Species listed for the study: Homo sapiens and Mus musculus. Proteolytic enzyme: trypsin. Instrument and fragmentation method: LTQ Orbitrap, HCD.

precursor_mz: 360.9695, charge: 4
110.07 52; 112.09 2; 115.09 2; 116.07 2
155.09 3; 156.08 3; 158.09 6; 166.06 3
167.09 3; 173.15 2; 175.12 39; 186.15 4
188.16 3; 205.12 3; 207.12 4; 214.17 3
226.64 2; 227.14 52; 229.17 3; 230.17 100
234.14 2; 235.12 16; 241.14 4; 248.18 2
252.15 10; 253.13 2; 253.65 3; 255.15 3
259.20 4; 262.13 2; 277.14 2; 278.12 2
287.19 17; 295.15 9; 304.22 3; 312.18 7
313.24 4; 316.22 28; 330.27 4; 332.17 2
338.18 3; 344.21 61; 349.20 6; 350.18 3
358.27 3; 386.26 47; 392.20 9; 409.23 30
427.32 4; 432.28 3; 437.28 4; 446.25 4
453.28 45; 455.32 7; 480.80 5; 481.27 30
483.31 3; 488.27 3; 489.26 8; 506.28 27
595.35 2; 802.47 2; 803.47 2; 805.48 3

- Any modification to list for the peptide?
  Yes: a TMT 6/10/11-plex tag on the N-terminus and a TMT 6/10/11-plex tag on K5.

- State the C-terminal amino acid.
  Arginine, written R.

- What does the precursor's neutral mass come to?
  The calculation (m/z − 1.00728) × 4 returns 1439.849 Da.

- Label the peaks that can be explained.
  y1	175.12
y2	312.18
y3	409.23
y3++	205.12
y4	506.28
y4++	253.65
y5++	432.28
y6++	480.80
b1	287.19
b2	344.21
b3	481.27
b3++	241.14
y1-NH3	158.09
y2-NH3	295.15
y3-NH3	392.20
y4-H2O	488.27
y4-NH3	489.26
a1	259.20
a2	316.22
a3	453.28
int HP-CO	207.12
int HP	235.12
int PPH	332.17
int PK[TMT6plex]-CO	427.32
int PK[TMT6plex]	455.32
Imm-H	110.07
Imm-R-NH3	112.09
intact tag	230.17

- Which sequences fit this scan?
  [TMT6plex]-GGHPK[TMT6plex]PPHR (high, 99%)